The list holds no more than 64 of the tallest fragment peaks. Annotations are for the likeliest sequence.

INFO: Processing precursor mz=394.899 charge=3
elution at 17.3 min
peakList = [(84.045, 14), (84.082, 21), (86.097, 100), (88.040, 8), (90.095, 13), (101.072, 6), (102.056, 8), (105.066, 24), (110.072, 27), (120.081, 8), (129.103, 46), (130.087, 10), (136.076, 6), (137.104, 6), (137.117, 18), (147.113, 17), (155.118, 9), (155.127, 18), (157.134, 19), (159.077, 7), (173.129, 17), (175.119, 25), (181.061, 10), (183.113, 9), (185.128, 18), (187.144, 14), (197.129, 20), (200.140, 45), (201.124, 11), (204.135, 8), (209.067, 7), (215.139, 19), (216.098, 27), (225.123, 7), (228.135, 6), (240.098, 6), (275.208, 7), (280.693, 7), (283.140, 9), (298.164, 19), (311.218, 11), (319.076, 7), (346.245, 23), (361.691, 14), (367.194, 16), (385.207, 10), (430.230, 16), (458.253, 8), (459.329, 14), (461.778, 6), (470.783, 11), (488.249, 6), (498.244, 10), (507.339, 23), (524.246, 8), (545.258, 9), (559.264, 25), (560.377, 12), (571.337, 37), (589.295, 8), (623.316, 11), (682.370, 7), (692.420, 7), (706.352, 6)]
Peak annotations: 84.045 is imm(E-H2O), 84.082 is imm(K-NH3), 86.097 is imm(L/I), 102.056 is imm(E), 110.072 is imm(H), 129.103 is y1-H2O, 130.087 is y1-NH3, 147.113 is y1, 215.139 is a2, 225.123 is b2-H2O, 275.208 is y2, 280.693 is y5²⁺, 346.245 is y3, 459.329 is y4, 461.778 is y9-H2O²⁺, 470.783 is y9²⁺, 524.246 is b5, 560.377 is y5, 623.316 is b6, 706.352 is b7-H2O
Candidate peptides:
#1 LEHSGVTIAKK (very strong, 99%)
Formula: C52H91N15O16; Explained intensity: 38%; Bonds covered: 7 of 10; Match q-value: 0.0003; Source protein: Xaa-Pro aminopeptidase ApepP (ApepP, Q9VJG0); Protein positions: 172-182; Organism: Drosophila melanogaster; Measured neutral mass: 1181.675 Da

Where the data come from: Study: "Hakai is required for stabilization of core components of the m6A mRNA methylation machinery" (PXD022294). Derived from Drosophila melanogaster. Experimental condition: strain: S2R+; material: cells; silac mix: Hakai knockdown (heavy) vs lacZ control knockdown (light), forward. Digestion enzyme: trypsin. Tandem mass spectra were obtained on Q Exactive Plus by means of HCD fragmentation.